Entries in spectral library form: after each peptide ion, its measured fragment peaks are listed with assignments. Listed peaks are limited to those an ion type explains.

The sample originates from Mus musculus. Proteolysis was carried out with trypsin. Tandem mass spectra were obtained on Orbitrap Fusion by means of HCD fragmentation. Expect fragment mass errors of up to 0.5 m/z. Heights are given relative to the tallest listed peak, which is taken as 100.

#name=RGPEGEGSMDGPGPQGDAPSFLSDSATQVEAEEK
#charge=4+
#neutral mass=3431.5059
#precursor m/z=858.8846
[933.45,100] = y8,[1073.44,75] = b11,[704.35,64] = y6,[605.31,63] = y5,[1004.63,60] = y9,[1074.45,55] = b11+i,[934.48,51] = y8+i,[1016.40,50] = b10,
[1227.49,48] = b13,[848.54,47] = b18^2,[1293.55,47] = y12,[476.27,45] = y4,[931.60,45] = b20-18^2,[1014.23,44] = b21^2,[1206.54,40] = y11,[839.60,36] = b18-18^2,
[1228.50,31] = b13+i,[1294.54,31] = y12+i,[832.44,29] = y7,[940.58,29] = b20^2,[614.50,26] = b13^2,[705.34,26] = y6+i,[1103.68,26] = y21^2,[276.25,25] = y2,
[120.21,24] = imm. F,[1207.56,22] = y11+i,[537.38,22] = b11^2,[901.35,21] = b9,[606.30,21] = y5+i,[1171.70,19] = b24^2 or y23-18^2,[467.52,19] = y8^2,[727.00,18] = b15^2,
[626.31,18] = b6,[1105.00,16] = b23-18^2,[755.63,16] = b16^2,[405.23,15] = y3
END
Estimated confidence: 99%

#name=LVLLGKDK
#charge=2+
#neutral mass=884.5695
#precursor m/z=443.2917
[185.10,100] = a2,[673.41,71] = y6,[129.02,44] = y1-18,[213.13,40] = b2,[560.35,37] = y5,[447.31,37] = y4,[244.14,24] = y2-18,[147.13,24] = y1,
[674.42,17] = y6+i,[542.34,15] = y5-18,[262.15,12] = y2,[772.50,10] = y7,[337.23,8] = y6^2,[773.40,5] = y7+i
END
Estimated confidence: 99%

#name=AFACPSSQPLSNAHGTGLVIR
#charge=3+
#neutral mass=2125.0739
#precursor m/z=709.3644
[867.60,100] = y17^2,[668.07,92] = y13^2,[191.10,60] = a2,[219.10,56] = b2,[578.90,42] = y17^3,[1334.76,40] = y13,[290.12,35] = b3,[766.58,32] = y15-18^2,
[175.05,28] = y1,[157.01,27] = y1-18,[1335.74,24] = y13+i,[919.11,23] = y18^2,[819.10,22] = y16^2,[715.51,19] = y7,[775.54,19] = y15^2,[954.36,16] = y19^2,
[1124.68,13] = y11,[393.20,12] = b4,[120.17,11] = imm. F
END
Estimated confidence: 99%

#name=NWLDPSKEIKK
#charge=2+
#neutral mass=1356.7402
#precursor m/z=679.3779
[670.66,100] = p-18^2,[671.34,41] = p-17^2,[829.47,21] = y7,[301.07,18] = b2,[1057.59,15] = y9,[273.09,15] = a2,[529.12,13] = b4,[129.07,13] = y1-18,
[944.52,12] = y8,[414.21,12] = b3,[1058.72,10] = y9+i,[830.43,10] = y7+i,[147.15,7] = y1,[275.19,6] = y2,[812.57,6] = y7-17,[1083.50,5] = b9
END
Estimated confidence: 99%